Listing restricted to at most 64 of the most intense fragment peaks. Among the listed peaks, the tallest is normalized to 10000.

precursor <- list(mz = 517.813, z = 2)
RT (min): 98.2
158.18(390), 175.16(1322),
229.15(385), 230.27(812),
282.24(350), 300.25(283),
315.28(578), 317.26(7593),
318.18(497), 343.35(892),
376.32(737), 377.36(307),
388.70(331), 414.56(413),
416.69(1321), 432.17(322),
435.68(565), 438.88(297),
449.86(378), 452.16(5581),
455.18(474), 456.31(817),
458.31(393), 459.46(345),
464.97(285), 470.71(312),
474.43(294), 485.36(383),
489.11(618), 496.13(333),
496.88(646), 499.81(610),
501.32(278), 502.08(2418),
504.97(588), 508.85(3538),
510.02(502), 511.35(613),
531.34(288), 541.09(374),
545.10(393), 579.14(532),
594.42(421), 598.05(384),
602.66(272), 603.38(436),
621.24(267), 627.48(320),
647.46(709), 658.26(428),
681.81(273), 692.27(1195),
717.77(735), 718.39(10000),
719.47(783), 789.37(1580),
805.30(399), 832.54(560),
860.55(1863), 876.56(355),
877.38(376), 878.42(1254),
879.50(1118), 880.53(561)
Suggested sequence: [TMT6plex]-LLFDAAR
Reliability: 0.99
Modified residues: a TMT 6/10/11-plex tag on the N-terminus
Formula: C45[13C]4H80N11[15N]O12
Theoretical neutral mass: 1033.6123 Da
Intensity explained: 51%
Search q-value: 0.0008
Protein match: Peptidase M16C associated domain-containing protein (PAPYR_8697, A0ABQ8UEQ7)
Location: 889-895
Protein's organism: Paratrimastix pyriformis
Ions assigned:
718.39 → b4
317.26 → y3
508.85 → precursor-H2O^2
860.55 → b6
789.37 → b5
175.16 → y1
692.27 → y6
343.35 → b1
456.31 → b2
719.47 → b4 iso1
315.28 → a1
603.38 → b3
158.18 → y1-NH3
229.15 → y2-NH3
432.17 → y4
300.25 → y3-NH3

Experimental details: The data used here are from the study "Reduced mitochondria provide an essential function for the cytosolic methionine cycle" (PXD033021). Taxonomy: Paratrimastix pyriformis. Recorded for this sample: material: cells; tmt channels: differential centrifugation subcellular fractions (LOPIT). Cleaved with trypsin. Instrument: Orbitrap Fusion; fragmentation: CID. Fragment masses are of low resolution, good to about 0.5 m/z.